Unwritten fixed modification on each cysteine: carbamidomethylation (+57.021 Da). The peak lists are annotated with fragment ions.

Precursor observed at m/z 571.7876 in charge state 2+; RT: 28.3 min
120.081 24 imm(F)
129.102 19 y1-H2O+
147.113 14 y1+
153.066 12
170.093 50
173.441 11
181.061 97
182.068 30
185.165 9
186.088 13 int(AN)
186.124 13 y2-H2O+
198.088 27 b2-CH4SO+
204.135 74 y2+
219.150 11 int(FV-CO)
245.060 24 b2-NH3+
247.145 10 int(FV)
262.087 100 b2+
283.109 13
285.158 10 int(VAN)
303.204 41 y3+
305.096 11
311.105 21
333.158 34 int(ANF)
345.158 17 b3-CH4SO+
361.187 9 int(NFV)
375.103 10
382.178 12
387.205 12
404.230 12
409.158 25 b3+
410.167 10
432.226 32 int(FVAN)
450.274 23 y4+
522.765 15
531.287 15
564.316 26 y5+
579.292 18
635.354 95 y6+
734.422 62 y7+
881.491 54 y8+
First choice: NM(+15.99)FVANFVGK [0.99]
Modifications: oxidation on M2; Precursor mass error: +1.4 ppm; Cleavages seen: 8 of 9; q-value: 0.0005; Source protein: ABC transporter, ATP-binding protein (HMPREF0397_0119, D5RA84); Residues: 231-240; Measured neutral mass: 1141.561 Da

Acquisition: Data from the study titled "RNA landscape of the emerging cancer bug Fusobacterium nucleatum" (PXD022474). The specimen is from Fusobacterium nucleatum subsp. nucleatum ATCC 23726. Sample details: strain: ATCC 23726. Protease: trypsin. Setup: Orbitrap Fusion, HCD.